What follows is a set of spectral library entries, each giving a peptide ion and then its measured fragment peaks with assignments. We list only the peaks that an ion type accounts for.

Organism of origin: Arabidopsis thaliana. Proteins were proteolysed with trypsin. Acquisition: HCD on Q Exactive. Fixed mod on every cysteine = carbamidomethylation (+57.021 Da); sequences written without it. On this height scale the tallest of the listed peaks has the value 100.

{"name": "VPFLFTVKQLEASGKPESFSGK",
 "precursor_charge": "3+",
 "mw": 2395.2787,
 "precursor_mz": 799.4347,
 "data": [[169.134,27.0,"a2+"],[186.124,8.8,"y2-H2O+"],[197.129,30.7,"b2+"],[204.135,10.2,"y2+"],[217.133,15.1,"PF-CO internal"],[233.165,5.9,"FL-CO internal"],[245.129,27.0,"PF internal"],[261.160,5.8,"FL internal"],[263.139,5.5,"y5++"],[273.156,5.0,"y3-H2O+"],[291.166,10.3,"y3+"],[344.197,23.7,"b3+"],[358.213,22.6,"PFL internal"],[429.286,10.5,"a4+"],[457.281,13.5,"b4+"],[505.280,6.5,"PFLF internal"],[512.260,7.1,"y10++"],[525.268,6.2,"y5+"],[547.777,11.0,"y11++"],[604.349,10.5,"b5+"],[612.300,5.5,"y12++"],[668.844,4.8,"y13++"],[685.038,5.0,"y19+++"],[685.376,8.7,"y19+++ M+1"],[687.390,7.9,"b12++"],[705.397,8.8,"b6+"],[724.358,4.4,"y14-NH3++"],[732.869,7.8,"y14++"],[734.062,15.4,"y20+++"],[734.397,24.6,"y20+++ M+1"],[750.909,8.8,"b14-NH3++"],[751.360,68.7,"y7+"],[766.411,100.0,"y21+++"],[786.456,5.2,"b7-H2O+"],[793.432,12.3,"p-H2O+++"],[796.917,17.7,"y15++"],[804.467,5.5,"b7+"],[823.468,9.7,"b15++"],[823.972,12.1,"b15++ M+1"],[846.455,12.0,"y16++"],[936.479,14.3,"y9+"],[961.515,4.9,"y18-H2O++"],[970.511,47.5,"y18++"],[1023.509,18.9,"y10+"],[1027.050,27.8,"y19++"],[1094.550,19.2,"y11+"],[1100.588,44.7,"y20++"],[1149.114,8.2,"y21++"],[1223.589,14.3,"y12+"],[1302.741,5.6,"b11+"],[1303.748,5.9,"b11+ M+1"],[1336.665,9.3,"y13+"],[1464.737,6.0,"y14+"]]}
Confidence: high, 99%

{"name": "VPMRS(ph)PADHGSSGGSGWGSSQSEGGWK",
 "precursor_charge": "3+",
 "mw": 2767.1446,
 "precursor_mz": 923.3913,
 "data": [[333.192,5.6,"y2+"],[447.234,14.5,"y4+"],[536.225,8.0,"b9++"],[553.293,15.4,"b5-H3PO4+"],[564.735,6.5,"b10++"],[576.277,5.5,"y5+"],[608.255,7.5,"b11++"],[651.269,5.8,"b5+"],[663.309,9.0,"y6+"],[708.788,7.3,"b14++"],[731.828,5.9,"b16-H3PO4++"],[743.302,6.0,"b15-H2O++"],[780.818,8.5,"b16++"],[824.869,5.4,"b17-H3PO4++"],[836.409,7.4,"b8-H3PO4+"],[873.854,12.5,"b17++"],[878.401,9.3,"y8+"],[890.363,12.1,"y26+++"],[890.730,100.0,"p-H3PO4+++"],[917.387,34.7,"p-H2O+++"],[934.387,14.4,"b8+"],[965.435,8.1,"y9+"],[1004.439,4.9,"y10-H2O+"],[1022.453,27.3,"y10+"],[1059.452,19.1,"y22++"],[1208.525,7.0,"y11+"],[1218.491,4.9,"b25++"],[1265.559,12.8,"y12+"],[1409.613,5.3,"y14+"],[1466.629,8.3,"y15+"],[1553.662,5.5,"y16+"],[1697.715,7.6,"y18+"]]}
Confidence: high, 99%

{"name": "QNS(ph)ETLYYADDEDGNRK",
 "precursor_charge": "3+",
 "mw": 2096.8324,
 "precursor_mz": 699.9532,
 "data": [[226.082,12.9,"b2-NH3+"],[237.643,12.6,"y4++"],[327.133,5.9,"YY internal"],[350.134,5.0,"YAD internal"],[359.677,6.7,"y6++"],[417.190,13.6,"y7++"],[474.279,16.9,"y4+"],[474.704,12.4,"y8++"],[510.223,23.2,"y9++"],[589.304,10.0,"y5+"],[591.755,39.6,"y10++"],[622.185,6.3,"b5-H2O+"],[623.172,9.3,"b5-NH3+"],[667.292,5.4,"p-H3PO4+++"],[673.287,74.3,"y11++"],[693.948,70.8,"p-H2O+++"],[694.281,100.0,"p-NH3+++"],[718.346,11.7,"y6+"],[729.828,40.6,"y12++"],[735.268,6.5,"b6-H2O+"],[780.352,42.6,"y13++"],[818.366,6.0,"b7-H3PO4+"],[833.375,18.1,"y7+"],[844.871,7.3,"y14++"],[879.385,9.0,"y15-H3PO4++"],[898.337,10.6,"b7-H2O+"],[928.369,11.9,"y15++"],[948.401,31.5,"y8+"],[1001.419,5.3,"y9-H2O+"],[1019.439,29.8,"y9+"],[1182.505,16.4,"y10+"],[1345.563,7.8,"y11+"]]}
Confidence: high, 99%